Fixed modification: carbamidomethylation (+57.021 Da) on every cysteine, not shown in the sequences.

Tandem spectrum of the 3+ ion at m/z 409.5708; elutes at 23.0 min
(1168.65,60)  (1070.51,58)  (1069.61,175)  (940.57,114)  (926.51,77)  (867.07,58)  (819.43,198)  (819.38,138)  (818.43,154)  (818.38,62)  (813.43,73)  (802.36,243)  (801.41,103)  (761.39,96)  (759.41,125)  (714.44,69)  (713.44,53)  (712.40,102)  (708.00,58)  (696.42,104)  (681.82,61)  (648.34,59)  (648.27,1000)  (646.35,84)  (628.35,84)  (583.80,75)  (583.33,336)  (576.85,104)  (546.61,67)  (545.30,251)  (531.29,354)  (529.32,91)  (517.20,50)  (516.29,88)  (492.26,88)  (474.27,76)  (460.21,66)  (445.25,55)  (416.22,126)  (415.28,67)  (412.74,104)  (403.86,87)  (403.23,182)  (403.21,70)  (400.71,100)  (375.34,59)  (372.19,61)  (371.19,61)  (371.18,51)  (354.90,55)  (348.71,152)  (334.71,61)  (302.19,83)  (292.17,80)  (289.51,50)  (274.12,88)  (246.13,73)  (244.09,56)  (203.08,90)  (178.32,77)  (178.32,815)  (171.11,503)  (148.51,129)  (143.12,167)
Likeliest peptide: RQLNALQVER, 99%
PTMs: none
Elemental formula: C51H91N19O16
Monoisotopic mass: 1225.6891 Da
Intensity explained: 25%
Bond coverage: 8 of 9
Observed mass: 1225.691 Da
Residues whose order the peaks leave open: R1-Q2
Peak assignments:
(1168.65,60)[?]  (1070.51,58)[?]  (1069.61,175)[c9]  (940.57,114)[c8]  (926.51,77)[z8]  (867.07,58)[?]  (819.43,198)[?]  (819.38,138)[?]  (818.43,154)[?]  (818.38,62)[?]  (813.43,73)[z7]  (802.36,243)[?]  (801.41,103)[?]  (761.39,96)[?]  (759.41,125)[?]  (714.44,69)[?]  (713.44,53)[c6]  (712.40,102)[?]  (708.00,58)[?]  (696.42,104)[b6]  (681.82,61)[?]  (648.34,59)[?]  (648.27,1000)[?]  (646.35,84)[?]  (628.35,84)[z5]  (583.80,75)[?]  (583.33,336)[b5]  (576.85,104)[?]  (546.61,67)[?]  (545.30,251)[?]  (531.29,354)[y4]  (529.32,91)[c4]  (517.20,50)[?]  (516.29,88)[?]  (492.26,88)[?]  (474.27,76)[?]  (460.21,66)[?]  (445.25,55)[?]  (416.22,126)[?]  (415.28,67)[c3]  (412.74,104)[b7^2]  (403.86,87)[?]  (403.23,182)[y3]  (403.21,70)[?]  (400.71,100)[?]  (375.34,59)[?]  (372.19,61)[?]  (371.19,61)[?]  (371.18,51)[?]  (354.90,55)[?]  (348.71,152)[b6^2]  (334.71,61)[?]  (302.19,83)[c2]  (292.17,80)[b5^2]  (289.51,50)[?]  (274.12,88)[?]  (246.13,73)[?]  (244.09,56)[?]  (203.08,90)[?]  (178.32,77)[?]  (178.32,815)[?]  (171.11,503)[?]  (148.51,129)[?]  (143.12,167)[?]

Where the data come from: Sample conditions: organism: Homo sapiens; method: Orbitrap Fusion Lumos, trypsin digest, EThcD. Enzyme used for proteolysis: trypsin. MS/MS fragmentation: EThcD.